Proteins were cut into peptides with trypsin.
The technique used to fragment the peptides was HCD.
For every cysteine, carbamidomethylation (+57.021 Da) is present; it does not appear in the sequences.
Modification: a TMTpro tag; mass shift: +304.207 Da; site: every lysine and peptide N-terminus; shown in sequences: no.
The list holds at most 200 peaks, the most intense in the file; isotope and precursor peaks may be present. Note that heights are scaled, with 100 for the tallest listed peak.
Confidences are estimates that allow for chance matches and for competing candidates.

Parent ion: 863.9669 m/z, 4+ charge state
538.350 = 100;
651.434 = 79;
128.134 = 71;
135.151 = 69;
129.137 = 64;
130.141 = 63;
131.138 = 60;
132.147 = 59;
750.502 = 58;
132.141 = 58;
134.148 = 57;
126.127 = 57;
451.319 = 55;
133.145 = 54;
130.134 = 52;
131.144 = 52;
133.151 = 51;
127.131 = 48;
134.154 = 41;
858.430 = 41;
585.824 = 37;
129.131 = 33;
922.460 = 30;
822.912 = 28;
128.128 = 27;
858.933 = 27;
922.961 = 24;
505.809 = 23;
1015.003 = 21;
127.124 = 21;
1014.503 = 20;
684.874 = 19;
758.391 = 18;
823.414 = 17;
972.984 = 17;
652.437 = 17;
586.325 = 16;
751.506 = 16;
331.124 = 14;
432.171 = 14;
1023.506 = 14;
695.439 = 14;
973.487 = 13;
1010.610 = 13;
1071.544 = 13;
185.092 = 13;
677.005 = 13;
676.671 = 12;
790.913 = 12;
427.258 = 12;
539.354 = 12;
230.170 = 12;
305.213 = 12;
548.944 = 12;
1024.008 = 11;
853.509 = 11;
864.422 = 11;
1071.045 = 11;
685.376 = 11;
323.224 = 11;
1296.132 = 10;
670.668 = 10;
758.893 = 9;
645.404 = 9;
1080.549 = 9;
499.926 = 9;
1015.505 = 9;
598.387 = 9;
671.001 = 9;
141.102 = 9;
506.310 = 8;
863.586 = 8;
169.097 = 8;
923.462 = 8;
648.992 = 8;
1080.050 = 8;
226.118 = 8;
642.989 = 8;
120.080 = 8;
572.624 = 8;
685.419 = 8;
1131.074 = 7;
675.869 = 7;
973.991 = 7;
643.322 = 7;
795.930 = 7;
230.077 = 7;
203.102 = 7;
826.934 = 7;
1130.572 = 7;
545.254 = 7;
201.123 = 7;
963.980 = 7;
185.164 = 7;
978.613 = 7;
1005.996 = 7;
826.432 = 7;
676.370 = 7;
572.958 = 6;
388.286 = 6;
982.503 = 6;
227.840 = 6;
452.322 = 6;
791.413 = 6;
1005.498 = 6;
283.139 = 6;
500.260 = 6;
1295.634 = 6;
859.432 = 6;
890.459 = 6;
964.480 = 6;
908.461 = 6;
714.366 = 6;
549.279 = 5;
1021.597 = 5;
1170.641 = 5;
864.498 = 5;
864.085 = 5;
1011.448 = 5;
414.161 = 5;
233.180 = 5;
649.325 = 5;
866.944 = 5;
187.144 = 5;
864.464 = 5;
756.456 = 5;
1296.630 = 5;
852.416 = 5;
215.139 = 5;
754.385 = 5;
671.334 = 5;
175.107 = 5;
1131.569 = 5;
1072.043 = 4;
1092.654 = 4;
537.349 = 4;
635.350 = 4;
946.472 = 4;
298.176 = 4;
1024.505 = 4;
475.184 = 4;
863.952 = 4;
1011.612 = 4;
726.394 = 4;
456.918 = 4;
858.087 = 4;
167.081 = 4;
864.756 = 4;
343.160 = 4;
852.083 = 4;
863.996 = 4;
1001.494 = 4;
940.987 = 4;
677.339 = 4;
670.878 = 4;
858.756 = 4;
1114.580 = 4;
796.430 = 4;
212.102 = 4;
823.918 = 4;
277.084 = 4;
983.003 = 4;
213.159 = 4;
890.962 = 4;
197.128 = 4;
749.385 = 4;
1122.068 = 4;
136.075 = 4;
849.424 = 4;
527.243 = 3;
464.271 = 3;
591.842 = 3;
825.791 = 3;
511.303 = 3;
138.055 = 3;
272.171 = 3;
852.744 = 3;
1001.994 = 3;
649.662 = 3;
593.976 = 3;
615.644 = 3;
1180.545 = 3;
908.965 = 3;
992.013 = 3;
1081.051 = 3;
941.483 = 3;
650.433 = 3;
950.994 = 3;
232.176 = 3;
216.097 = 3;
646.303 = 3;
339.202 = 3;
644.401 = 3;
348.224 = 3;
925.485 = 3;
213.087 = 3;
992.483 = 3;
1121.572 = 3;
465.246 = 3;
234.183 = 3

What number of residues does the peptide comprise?
23 residues long.

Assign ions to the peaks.
tag reporter (126.127); tag reporter (127.124); tag reporter (127.131); tag reporter (128.128); tag reporter (128.134); tag reporter (129.131); tag reporter (129.137); tag reporter (130.134); tag reporter (130.141); tag reporter (131.138); tag reporter (131.144); tag reporter (132.141); tag reporter (132.147); tag reporter (133.145); tag reporter (133.151); tag reporter (134.148); tag reporter (134.154); tag reporter (135.151); int(TT-CO) (175.107); int(TT-H2O) (185.092); int(IV-CO) (185.164); int(TL-CO) (187.144); int(TL-H2O) (197.128); int(IS) (201.123); int(TT) (203.102); int(IV) (213.159); int(TL) (215.139); int(TN) (216.097); int(ND) (230.077); int(M[Oxidation]E) (277.084); cleaved tag (305.213); int(TND) (331.124); int(NDI) (343.160); int(TTND) (432.171); y1 (451.319); y1 M+1 (452.322); int(PTM[Oxidation]E) (475.184); b4^2 (505.809); b4^2 M+1 (506.310); y2 (538.350); y2 M+1 (539.354); b5^2 (585.824); b5^2 M+1 (586.325); y3 (651.434); y3 M+1 (652.437); b7-H2O^2 (675.869); b7-H2O^2 M+1 (676.370); b7^2 (684.874); b7^2 M+1 (685.376); b8-H2O^2 (749.385); y4 (750.502); y4 M+1 (751.506); b8^2 (758.391); b8^2 M+1 (758.893); b9^2 (822.912); b9^2 M+1 (823.414); b9^2 M+2 (823.918); b10-H2O^2 (849.424); b10^2 (858.430); b10^2 M+1 (858.933); b10^2 M+2 (859.432); b11^2 (922.460); b11^2 M+1 (922.961); b11^2 M+2 (923.462); b12-H2O^2 (963.980); b12-H2O^2 M+1 (964.480); b12^2 (972.984); b12^2 M+1 (973.487); b12^2 M+2 (973.991); y6 (978.613); b4 (1010.610); b4 M+1 (1011.612); b13-H2O^2 (1014.503); b13-H2O^2 M+1 (1015.003); b13-H2O^2 M+2 (1015.505); b13^2 (1023.506); b13^2 M+1 (1024.008); b13^2 M+2 (1024.505); b14-H2O^2 (1071.045); b14-H2O^2 M+1 (1071.544); b14-H2O^2 M+2 (1072.043); b14^2 (1080.050); b14^2 M+1 (1080.549); b14^2 M+2 (1081.051); y7 (1092.654); b15-H2O^2 (1121.572); b15-H2O^2 M+1 (1122.068); b15^2 (1130.572); b15^2 M+1 (1131.074); b15^2 M+2 (1131.569); b5 (1170.641); b18^2 (1295.634); b18^2 M+1 (1296.132); b18^2 M+2 (1296.630)

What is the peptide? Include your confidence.
SKADCPTM[Oxidation]EAQTTLTTNDIVISK
Posterior probability: 0.99

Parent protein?
Protein Red (IK, Q13123), residues 259 to 281.